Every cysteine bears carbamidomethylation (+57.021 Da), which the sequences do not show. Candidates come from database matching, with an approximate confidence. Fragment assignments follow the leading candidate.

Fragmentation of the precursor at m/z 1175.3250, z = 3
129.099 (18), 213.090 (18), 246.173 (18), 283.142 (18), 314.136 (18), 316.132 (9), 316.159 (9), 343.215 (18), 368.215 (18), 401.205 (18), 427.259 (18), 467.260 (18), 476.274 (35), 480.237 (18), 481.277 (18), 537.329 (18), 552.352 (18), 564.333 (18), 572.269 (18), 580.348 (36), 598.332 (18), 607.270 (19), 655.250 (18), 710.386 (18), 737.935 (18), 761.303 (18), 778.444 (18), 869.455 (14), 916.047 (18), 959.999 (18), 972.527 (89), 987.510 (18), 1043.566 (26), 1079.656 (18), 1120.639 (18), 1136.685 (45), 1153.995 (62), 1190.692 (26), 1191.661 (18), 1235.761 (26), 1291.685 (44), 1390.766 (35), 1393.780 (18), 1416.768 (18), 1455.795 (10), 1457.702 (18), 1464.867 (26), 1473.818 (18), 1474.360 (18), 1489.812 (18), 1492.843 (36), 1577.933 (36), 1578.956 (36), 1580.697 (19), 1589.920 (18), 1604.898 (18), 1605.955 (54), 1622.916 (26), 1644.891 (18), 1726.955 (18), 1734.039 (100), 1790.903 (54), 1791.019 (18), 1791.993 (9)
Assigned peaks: 476.274 -> y4; 972.527 -> y9; 1043.566 -> y10 +A; 1291.685 -> y12 +TF; 1390.766 -> y13 +V; 1489.812 -> y14 +V; 1790.903 -> y17 +PGM(ox); 1393.780 -> b15; 1492.843 -> b16 +V; 1605.955 -> b17 +L; 1734.039 -> b18 +K; 916.047 -> b19++ +P; 481.277 -> b6-H2O; 580.348 -> b7-H2O; 737.935 -> b16-H2O++; 1577.933 -> a17; 1153.995 -> p-CH4SO+++
Hits:
* IGGIGTVPVGRVETGVLKPGM(ox)VVTFAPANLTTEVK (90%)
Monoisotopic mass: 3522.9484 Da; Intensity explained: 44%; Bond coverage: 11 of 34; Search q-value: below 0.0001; Order not shown by the fragments: I1-G15, G20-M21, T24-F25, P27-T31, T32-K35

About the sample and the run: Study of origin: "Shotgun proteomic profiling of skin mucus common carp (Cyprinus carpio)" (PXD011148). The sample was taken from Cyprinus carpio. Recorded for this sample: material: skin mucus; treatment: Ichthyophthirius multifiliis exposure by cohabitation; time: 9 days post-exposure; group: exposed 9 days. Digestion protease: trypsin. The instrument used was TripleTOF 5600.